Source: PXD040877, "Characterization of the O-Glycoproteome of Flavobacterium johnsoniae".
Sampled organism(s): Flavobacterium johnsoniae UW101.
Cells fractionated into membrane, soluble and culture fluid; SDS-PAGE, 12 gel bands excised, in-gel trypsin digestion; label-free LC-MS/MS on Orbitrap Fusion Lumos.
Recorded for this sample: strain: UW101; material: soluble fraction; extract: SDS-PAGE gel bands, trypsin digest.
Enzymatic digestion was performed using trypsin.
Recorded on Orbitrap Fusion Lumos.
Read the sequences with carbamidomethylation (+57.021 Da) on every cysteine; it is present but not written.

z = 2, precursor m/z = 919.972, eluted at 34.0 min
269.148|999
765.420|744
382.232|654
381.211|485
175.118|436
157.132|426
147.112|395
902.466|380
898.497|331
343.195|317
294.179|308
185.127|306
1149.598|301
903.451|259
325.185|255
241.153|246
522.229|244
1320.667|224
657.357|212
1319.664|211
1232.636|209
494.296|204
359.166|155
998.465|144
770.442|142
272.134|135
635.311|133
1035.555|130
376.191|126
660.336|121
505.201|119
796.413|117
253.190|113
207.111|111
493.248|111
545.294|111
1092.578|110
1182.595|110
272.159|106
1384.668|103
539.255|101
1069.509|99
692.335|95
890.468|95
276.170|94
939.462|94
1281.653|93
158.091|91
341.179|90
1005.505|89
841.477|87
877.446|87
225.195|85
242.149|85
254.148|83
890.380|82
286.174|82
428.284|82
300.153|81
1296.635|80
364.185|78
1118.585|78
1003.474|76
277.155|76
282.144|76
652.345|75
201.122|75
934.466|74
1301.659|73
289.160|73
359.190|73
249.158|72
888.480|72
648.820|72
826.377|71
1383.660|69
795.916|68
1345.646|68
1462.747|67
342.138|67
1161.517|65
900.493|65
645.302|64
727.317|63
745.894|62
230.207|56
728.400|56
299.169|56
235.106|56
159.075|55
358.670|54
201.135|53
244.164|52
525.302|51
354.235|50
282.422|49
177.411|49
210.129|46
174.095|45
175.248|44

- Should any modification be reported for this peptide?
  Yes, modified as follows: oxidation on M7.

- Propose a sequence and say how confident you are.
  AITGLSM(ox)GGHGALYLSFK
Chance of being right: 99%

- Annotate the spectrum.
  - 147.112: y1
- 157.132: a2
- 185.127: b2
- 242.149: internal-GAL
- 254.148: internal-ITG-H2O
- 272.159: internal-ITG
- 276.170: y2-H2O
- 277.155: y2-NH3
- 286.174: b3
- 294.179: y2
- 325.185: b4-H2O
- 343.195: b4
- 359.190: internal-TGLS
- 364.185: y3-NH3
- 381.211: y3
- 494.296: y4
- 525.302: b6-H2O
- 648.820: y12++
- 657.357: y5
- 660.336: y13-CH4SO++
- 692.335: y13++
- 770.442: y6
- 841.477: y7
- 877.446: b10-CH4SO
- 898.497: y8
- 934.466: b11-CH4SO
- 998.465: b11
- 1005.505: b12-CH4SO
- 1035.555: y9
- 1069.509: b12
- 1092.578: y10
- 1118.585: b13-CH4SO
- 1149.598: y11
- 1182.595: b13
- 1232.636: y12-CH4SO
- 1281.653: b14-CH4SO
- 1296.635: y12
- 1319.664: y13-CH4SO
- 1320.667: y13-CH4SO 13C
- 1345.646: b14
- 1383.660: y13
- 1384.668: y13 13C